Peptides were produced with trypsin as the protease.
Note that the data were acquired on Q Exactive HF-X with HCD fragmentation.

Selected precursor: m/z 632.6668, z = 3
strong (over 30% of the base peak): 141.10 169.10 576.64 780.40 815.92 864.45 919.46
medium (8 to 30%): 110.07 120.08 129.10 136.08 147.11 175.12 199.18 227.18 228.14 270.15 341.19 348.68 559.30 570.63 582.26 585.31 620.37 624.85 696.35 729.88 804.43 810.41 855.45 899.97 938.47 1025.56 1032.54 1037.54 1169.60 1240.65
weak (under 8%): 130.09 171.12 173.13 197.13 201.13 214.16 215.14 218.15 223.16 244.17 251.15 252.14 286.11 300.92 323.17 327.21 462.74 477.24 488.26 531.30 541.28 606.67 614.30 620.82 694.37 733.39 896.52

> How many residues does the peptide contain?
18 residues long.

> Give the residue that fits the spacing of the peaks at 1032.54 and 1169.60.
Gap: 137.06 | Match: histidine (H) | Residue mass: 137.06

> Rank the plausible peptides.
PAPATAFAHLDATTNLER (very strong, 99%)

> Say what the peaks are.
175.12 -> y1, 531.30 -> y4, 733.39 -> y6, 804.43 -> y7, 919.46 -> y8, 1032.54 -> y9, 1169.60 -> y10, 585.31 -> y10^2+, 1240.65 -> y11, 620.82 -> y11^2+, 694.37 -> y12^2+, 729.88 -> y13^2+, 780.40 -> y14^2+, 815.92 -> y15^2+, 576.64 -> y16^3+, 899.97 -> y17^2+, 169.10 -> b2, 864.45 -> b9, 855.45 -> y16-H2O^2+, 141.10 -> a2, 223.16 -> internal HL-CO, 228.14 -> internal NL, 251.15 -> internal HL, 252.14 -> internal PAT-H2O, 270.15 -> internal PAT, 341.19 -> internal APAT, 488.26 -> internal PATAF, 559.30 -> internal PATAFA, 110.07 -> immonium H, 120.08 -> immonium F